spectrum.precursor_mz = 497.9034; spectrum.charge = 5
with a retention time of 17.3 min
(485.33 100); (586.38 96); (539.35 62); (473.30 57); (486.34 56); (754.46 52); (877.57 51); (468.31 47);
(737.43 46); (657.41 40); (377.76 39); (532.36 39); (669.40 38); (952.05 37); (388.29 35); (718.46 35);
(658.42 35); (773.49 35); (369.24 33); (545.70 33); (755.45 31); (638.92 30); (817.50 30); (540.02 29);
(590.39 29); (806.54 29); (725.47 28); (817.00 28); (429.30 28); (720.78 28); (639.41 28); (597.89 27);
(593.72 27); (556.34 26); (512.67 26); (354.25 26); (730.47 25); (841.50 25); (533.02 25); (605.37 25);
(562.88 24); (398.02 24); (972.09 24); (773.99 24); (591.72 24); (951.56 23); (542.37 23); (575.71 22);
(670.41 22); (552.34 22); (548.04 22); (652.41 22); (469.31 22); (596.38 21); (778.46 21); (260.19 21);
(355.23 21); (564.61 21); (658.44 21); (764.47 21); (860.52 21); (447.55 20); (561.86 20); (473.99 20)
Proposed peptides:
1. VPSEKKVAIIRTPPKSPATPKQL, 90%
Modifications: none
Formula: C113H197N31O31
Precursor mass error: +0.6 ppm
Bonds covered: 8 of 22
From protein: Microtubule-associated protein 2 (MAP2, P11137)
Position in protein: 1638-1660
Taxon: Homo sapiens
Peak assignments:
485.33 y4
586.38 y5
754.46 y7
657.41 y6
377.76 y7++
669.40 b6
388.29 y3
755.45 y7 iso1
639.41 y6-H2O
841.50 y8
951.56 y9-H2O
652.41 b6-NH3
260.19 y2

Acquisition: This one is from Homo sapiens. Sample conditions: material: neural retina; clinical group: healthy (no visual impairment). enzyme=chymotrypsin. Instrument | timsTOF Pro 2. Fragment masses are of low resolution, good to about 0.5 m/z.